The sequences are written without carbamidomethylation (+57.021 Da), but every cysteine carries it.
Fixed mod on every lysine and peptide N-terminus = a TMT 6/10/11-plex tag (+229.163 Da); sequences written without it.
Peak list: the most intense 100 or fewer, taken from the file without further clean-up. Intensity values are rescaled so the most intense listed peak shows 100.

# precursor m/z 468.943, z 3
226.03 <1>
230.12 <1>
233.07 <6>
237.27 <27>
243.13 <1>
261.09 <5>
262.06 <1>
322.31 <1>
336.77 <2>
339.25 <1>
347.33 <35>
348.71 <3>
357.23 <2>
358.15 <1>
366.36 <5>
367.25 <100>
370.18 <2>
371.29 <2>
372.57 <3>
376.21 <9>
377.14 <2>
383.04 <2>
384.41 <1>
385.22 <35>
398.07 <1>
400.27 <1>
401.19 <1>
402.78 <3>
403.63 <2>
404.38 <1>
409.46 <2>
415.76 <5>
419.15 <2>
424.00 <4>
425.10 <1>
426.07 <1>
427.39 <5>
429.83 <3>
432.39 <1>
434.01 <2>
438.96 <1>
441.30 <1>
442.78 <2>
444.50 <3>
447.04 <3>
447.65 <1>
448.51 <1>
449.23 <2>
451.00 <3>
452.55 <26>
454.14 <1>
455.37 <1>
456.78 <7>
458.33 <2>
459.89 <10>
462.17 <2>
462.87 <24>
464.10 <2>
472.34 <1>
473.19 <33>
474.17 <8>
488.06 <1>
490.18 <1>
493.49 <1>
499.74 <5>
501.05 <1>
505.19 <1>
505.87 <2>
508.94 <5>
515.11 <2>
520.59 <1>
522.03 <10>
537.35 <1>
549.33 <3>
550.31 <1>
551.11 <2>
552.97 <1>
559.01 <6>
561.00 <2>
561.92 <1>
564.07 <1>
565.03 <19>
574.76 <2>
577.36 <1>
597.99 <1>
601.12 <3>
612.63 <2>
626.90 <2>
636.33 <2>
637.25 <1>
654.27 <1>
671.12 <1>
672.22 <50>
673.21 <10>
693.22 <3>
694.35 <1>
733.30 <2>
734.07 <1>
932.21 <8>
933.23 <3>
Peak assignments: y2++ 237.27, b4++ 336.77, y4++ 367.25, y1+ 376.21, y1+ M+1 377.14, b5++ 385.22, y5++ 402.78, prec-H2O+++ 462.87, y2+ 473.19, y2+ M+1 474.17, b3+ 601.12, y3+ 636.33, y3+ M+1 637.25, b4+ 672.22, b4+ M+1 673.21
Peptide: EELAPYPK
Probability correct: 98%
Other contenders: none
Modifications: only the fixed ones | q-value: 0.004 | From protein: Polyglutamine-binding protein 1 (Pqbp1, Q91VJ5) | Neutral mass: 1403.807 Da

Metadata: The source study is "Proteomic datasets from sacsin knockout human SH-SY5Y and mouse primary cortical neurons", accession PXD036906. Taxon: Mus musculus. Enzymatic digestion was performed using trypsin. These are CID spectra. Fragment tolerance: 0.5 m/z.